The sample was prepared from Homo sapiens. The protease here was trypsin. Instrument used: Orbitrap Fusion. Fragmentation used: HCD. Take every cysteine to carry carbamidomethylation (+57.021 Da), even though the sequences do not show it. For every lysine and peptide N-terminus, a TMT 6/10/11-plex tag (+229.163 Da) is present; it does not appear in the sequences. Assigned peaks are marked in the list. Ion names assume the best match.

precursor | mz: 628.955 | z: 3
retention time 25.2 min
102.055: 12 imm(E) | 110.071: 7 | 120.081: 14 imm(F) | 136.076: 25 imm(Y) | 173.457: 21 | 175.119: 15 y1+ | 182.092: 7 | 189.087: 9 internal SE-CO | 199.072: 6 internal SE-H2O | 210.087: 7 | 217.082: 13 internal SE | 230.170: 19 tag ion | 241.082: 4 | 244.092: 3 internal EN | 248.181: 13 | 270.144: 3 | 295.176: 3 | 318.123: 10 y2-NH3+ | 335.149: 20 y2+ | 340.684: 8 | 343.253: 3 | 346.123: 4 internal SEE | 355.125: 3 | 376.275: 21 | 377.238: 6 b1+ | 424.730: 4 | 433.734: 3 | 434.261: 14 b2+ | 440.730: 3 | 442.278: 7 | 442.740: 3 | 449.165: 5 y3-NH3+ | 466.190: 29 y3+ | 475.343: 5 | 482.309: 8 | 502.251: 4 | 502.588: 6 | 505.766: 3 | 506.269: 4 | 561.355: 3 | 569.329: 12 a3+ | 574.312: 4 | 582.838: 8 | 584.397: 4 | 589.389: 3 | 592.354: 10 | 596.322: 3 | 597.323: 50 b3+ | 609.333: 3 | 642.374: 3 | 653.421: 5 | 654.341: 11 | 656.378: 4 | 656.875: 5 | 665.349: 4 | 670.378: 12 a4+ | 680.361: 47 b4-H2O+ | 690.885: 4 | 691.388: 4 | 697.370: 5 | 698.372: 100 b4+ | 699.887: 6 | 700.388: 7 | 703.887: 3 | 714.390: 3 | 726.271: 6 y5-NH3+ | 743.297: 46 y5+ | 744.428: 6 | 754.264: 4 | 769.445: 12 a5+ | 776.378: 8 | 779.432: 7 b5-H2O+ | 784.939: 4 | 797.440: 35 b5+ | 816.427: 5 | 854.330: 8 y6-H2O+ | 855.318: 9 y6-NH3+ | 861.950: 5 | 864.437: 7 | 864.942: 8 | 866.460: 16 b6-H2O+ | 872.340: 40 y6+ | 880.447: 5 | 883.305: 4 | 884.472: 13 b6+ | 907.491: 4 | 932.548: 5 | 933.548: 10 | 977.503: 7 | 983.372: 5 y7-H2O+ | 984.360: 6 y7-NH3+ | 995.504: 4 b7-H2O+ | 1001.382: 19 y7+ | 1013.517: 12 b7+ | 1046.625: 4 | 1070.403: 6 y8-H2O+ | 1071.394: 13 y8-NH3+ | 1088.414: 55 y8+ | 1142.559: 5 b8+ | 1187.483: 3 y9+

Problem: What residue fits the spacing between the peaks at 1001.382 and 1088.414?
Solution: Observed 87.032, residue mass 87.032, matched to serine (S).

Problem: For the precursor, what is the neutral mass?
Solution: Evaluating 3 × (m/z − 1.00728) gives 1883.843 Da.

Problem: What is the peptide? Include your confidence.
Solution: FGYTVSEENYMCR [99%]

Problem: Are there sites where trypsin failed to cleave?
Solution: The peptide contains none.

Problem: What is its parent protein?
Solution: Glucosamine 6-phosphate N-acetyltransferase (GNPNAT1, Q96EK6), residues 168 to 180.